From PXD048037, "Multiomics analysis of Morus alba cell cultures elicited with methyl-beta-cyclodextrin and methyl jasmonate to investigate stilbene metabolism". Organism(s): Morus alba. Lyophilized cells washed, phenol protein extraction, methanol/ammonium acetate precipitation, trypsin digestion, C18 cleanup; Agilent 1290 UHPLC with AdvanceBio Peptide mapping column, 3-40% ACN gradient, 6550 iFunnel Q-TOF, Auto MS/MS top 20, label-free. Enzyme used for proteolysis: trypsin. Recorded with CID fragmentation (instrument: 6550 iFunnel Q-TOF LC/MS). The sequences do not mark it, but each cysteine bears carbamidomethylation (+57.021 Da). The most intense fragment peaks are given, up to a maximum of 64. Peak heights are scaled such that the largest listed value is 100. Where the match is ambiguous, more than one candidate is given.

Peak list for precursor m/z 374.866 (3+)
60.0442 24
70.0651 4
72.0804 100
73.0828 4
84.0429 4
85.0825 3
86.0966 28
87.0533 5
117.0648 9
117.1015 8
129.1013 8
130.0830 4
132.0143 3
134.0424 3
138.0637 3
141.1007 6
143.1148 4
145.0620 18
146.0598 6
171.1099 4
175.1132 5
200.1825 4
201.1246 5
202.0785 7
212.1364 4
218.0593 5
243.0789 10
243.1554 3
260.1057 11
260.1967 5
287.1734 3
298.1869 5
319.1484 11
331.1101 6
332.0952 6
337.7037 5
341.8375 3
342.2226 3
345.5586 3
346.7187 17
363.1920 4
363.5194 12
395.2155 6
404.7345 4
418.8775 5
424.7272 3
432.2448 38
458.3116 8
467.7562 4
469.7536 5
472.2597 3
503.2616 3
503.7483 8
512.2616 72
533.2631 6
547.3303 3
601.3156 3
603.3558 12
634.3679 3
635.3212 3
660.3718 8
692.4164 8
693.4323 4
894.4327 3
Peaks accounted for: {"immonium P": 70.0651, "immonium V": 72.0804, "immonium V iso1": 73.0828, "immonium L/I": 86.0966, "int. CG": 218.0593, "b2": 260.1057, "y5++": 298.1869, "y6++": 346.7187, "y7-NH3++": 395.2155, "y8++": 432.2448, "y4": 458.3116, "y9-NH3++": 503.7483, "y9++": 512.2616, "y6": 692.4164}
Match: VCGNPHGLIR
Match probability: 98%
PTMs: only the fixed ones | Monoisotopic mass: 1121.5764 Da | Share of listed intensity explained: 52% | Bond coverage: 5 of 9 | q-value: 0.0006